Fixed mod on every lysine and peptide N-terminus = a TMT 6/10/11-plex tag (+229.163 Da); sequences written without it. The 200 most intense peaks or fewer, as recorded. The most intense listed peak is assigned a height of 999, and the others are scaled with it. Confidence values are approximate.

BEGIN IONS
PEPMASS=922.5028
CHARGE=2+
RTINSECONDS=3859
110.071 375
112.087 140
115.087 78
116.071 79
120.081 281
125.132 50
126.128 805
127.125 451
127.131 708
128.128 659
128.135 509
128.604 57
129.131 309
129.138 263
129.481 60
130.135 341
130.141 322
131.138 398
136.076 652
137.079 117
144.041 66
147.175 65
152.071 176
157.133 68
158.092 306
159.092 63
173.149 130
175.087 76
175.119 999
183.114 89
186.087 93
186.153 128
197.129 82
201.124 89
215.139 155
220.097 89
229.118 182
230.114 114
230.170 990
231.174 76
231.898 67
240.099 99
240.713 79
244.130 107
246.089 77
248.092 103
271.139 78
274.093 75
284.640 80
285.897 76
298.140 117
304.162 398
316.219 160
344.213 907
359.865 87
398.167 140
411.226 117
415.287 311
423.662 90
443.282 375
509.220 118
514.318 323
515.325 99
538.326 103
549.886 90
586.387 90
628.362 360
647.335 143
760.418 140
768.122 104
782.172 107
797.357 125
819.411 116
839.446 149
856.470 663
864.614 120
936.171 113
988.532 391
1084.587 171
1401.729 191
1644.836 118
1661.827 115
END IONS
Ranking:
#1 NVANLDVELTIEER	99%
Modified residues: only the fixed ones; Theoretical neutral mass: 1842.9890 Da; Backbone bonds with an ion: 9 of 13; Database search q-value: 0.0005; Source protein: 14-3-3 domain-containing protein (KIW84_057614, A0A9D4X6D3); Position in protein: 32-45; Protein's organism: Pisum sativum; Observed mass: 1842.991 Da
Ions assigned: R-NH3 immonium at 112.087, tag reporter at 126.128, tag reporter at 127.125, tag reporter at 127.131, tag reporter at 128.128, tag reporter at 128.135, tag reporter at 129.131, tag reporter at 129.138, tag reporter at 130.135, tag reporter at 130.141, tag reporter at 131.138, y1-NH3 at 158.092, y1 at 175.119, internal-AN at 186.087, internal-LT-H2O at 197.129, internal-LD-CO at 201.124, internal-LT at 215.139, internal-LD at 229.118, cleaved tag at 230.170, cleaved tag 13C at 231.174, y2 at 304.162, a1 at 316.219, b1 at 344.213, a2 at 415.287, b2 at 443.282, b3 at 514.318, b3 13C at 515.325, b4 at 628.362, y5 at 647.335, y6 at 760.418, b6-NH3 at 839.446, b6 at 856.470, y8 at 988.532, b8 at 1084.587, y12 at 1401.729

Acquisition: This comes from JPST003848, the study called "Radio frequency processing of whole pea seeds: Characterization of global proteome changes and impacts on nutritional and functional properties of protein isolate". Sample organism: Lathyrus oleraceus subsp. oleraceus. Sample conditions: material: seed protein isolate. enzyme=trypsin. Which instrument and fragmentation? Q Exactive and HCD.